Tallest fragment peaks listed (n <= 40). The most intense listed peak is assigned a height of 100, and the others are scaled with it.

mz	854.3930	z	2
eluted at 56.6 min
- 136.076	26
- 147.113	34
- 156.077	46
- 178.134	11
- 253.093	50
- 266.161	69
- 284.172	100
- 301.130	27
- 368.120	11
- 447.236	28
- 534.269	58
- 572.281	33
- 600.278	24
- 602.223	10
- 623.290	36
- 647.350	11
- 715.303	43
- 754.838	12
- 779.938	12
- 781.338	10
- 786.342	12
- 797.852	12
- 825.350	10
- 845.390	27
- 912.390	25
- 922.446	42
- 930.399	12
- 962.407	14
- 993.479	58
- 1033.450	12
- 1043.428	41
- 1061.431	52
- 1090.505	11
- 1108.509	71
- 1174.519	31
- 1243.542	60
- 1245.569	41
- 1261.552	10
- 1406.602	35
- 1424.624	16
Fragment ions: [(136.076, "Imm-Y"), (147.113, "y1"), (253.093, "int DH"), (266.161, "y2-H2O"), (284.172, "y2"), (301.130, "int YH"), (368.120, "int DHD"), (447.236, "y3"), (534.269, "y4"), (572.281, "a5"), (600.278, "b5"), (623.290, "y11^2"), (647.350, "y5"), (715.303, "b6"), (781.338, "b14^2"), (786.342, "b7"), (797.852, "y14^2"), (825.350, "b8-H2O"), (845.390, "p-H2O^2"), (912.390, "b9-H2O"), (922.446, "y8"), (930.399, "b9"), (993.479, "y9"), (1043.428, "b10-H2O"), (1061.431, "b10"), (1090.505, "y10-H2O"), (1108.509, "y10"), (1174.519, "b11"), (1243.542, "b12-H2O"), (1245.569, "y11"), (1261.552, "b12"), (1406.602, "b13-H2O"), (1424.624, "b13")]
Ranking: {"ISFDHDAGSMISYHK": "very high, 99%"}
PTMs: none; Chemical formula: C75H110N20O24S; Error: -0.5 ppm; Intensity explained: 91%; Bonds covered: 11 of 14; From protein: Serine carboxypeptidase-like 20 (KK1_024431, A0A151SFI8)

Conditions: Organism: Cajanus cajan. Experimental condition: material: leaf. For digestion, trypsin was used. Spectra from Q Exactive HF.